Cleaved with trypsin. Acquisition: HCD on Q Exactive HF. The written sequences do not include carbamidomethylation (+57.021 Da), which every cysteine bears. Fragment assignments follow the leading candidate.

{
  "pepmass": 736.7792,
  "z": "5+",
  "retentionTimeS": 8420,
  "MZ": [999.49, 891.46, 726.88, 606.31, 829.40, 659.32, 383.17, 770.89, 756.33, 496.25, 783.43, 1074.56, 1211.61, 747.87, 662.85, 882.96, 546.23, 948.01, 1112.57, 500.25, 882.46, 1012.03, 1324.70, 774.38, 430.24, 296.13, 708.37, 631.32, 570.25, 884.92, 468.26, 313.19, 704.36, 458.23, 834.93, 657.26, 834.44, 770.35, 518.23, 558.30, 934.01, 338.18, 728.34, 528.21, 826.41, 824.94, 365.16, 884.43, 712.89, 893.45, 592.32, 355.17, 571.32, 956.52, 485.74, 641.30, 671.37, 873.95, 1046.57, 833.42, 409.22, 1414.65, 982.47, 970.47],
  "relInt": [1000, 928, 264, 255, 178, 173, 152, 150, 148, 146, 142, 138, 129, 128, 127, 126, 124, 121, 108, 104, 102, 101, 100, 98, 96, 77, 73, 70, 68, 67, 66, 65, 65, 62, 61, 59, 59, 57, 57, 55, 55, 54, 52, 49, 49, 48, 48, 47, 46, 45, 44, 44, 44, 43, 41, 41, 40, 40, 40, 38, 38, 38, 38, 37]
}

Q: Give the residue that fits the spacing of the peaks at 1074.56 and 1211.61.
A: Spacing 137.05 -> histidine (H), residue mass 137.06.

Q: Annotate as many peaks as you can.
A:
y(3) +WPK 430.24
y(4) +Q 558.30
y(6) +SE 774.38
y(8) +PQ 999.49
y(8)^2 500.25
y(9) +I 1112.57
y(12)^2 +ASH 704.36
y(13)^2 +S 747.87
y(14)^2 +Y 829.40
b(3) +LQA 313.19
b(9) 1074.56
b(10) +H 1211.61
b(10)^2 606.31
b(11) +L 1324.70
b(11)^2 662.85
b(12)^2 +Q 726.88
b(13)^2 +L 783.43
b(15)^2 +TD 891.46
b(16)^2 +I 948.01
b(17)^2 +Q 1012.03
y(7)-H2O 884.43
y(8)-NH3 982.47
y(15)-NH3^2 884.92
b(14)-H2O^2 824.94
b(15)-H2O^2 882.46
b(15)-NH3^2 882.96
a(9) 1046.57
int(ASH) 296.13
int(SHI) 338.18
int(SASH) 383.17
int(ASHI) 409.22
int(QLTD) 458.23
int(PQSEQ) 570.25
int(PQSEQW) 756.33

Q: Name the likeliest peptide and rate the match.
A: LQAVDDRYIHLQLTDIQYSASHIPQSEQWPK (0.99)

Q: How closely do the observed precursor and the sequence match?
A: theoretical_mz=736.7759; error=+4.5 ppm.

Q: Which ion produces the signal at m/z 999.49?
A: m/z 999.49 is due to y(8), that is, the last 8 residues (PQSEQWPK), charge 1+.